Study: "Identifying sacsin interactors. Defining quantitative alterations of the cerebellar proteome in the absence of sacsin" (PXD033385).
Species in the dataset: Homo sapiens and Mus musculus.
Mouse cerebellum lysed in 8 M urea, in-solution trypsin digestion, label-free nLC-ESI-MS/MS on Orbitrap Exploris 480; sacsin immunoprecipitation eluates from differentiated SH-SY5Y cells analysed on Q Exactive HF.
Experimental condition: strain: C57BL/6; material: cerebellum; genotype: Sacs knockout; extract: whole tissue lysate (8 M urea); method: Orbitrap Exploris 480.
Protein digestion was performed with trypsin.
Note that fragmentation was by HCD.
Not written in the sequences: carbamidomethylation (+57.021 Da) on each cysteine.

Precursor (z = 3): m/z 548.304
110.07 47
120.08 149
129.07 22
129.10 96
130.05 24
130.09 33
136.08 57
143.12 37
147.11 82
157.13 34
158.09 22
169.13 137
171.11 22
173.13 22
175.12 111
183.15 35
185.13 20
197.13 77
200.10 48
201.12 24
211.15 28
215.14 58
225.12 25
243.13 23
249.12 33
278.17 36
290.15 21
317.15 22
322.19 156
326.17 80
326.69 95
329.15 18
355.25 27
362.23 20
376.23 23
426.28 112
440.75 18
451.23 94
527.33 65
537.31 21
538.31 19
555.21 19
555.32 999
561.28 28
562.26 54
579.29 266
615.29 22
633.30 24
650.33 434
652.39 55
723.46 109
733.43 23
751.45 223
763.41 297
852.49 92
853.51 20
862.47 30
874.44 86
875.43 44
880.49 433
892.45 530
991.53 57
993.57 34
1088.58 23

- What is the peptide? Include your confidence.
  1) RVVAEPVELAQEFR	99%

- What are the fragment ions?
  120.08 (b2-NH3²⁺); 143.12 (int VA-CO); 157.13 (int LA-CO); 158.09 (y1-NH3); 169.13 (int PV-CO); 171.11 (int VA); 175.12 (y1); 185.13 (int LA); 197.13 (int PV); 200.10 (int AQ); 215.14 (int EL-CO); 225.12 (int EL-H2O); 243.13 (int EL); 278.17 (b5²⁺); 290.15 (y4²⁺); 317.15 (y5-NH3²⁺); 322.19 (y2); 326.17 (int EPV); 326.69 (b6²⁺); 329.15 (int AQE); 355.25 (b3); 376.23 (b7²⁺); 426.28 (b4); 440.75 (b8²⁺); 451.23 (y3); 527.33 (a5); 537.31 (b5-H2O); 555.32 (b5); 561.28 (y4-H2O); 562.26 (y4-NH3); 579.29 (y4); 633.30 (y5-NH3); 650.33 (y5); 723.46 (a7); 733.43 (b7-H2O); 751.45 (b7); 763.41 (y6); 852.49 (a8); 874.44 (y7-H2O); 875.43 (y7-NH3); 880.49 (b8); 892.45 (y7); 991.53 (y8); 993.57 (b9); 1088.58 (y9)

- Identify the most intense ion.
  The identity of the m/z 555.32 peak is b5: the first 5 residues (RVVAE), charge 1+.

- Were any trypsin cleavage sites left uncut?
  1 skipped, after R1.

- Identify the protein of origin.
  NADH dehydrogenase [ubiquinone] iron-sulfur protein 3, mitochondrial (NDUFS3, O75489, Homo sapiens), residues 218 to 231 (shared; other genes: 1).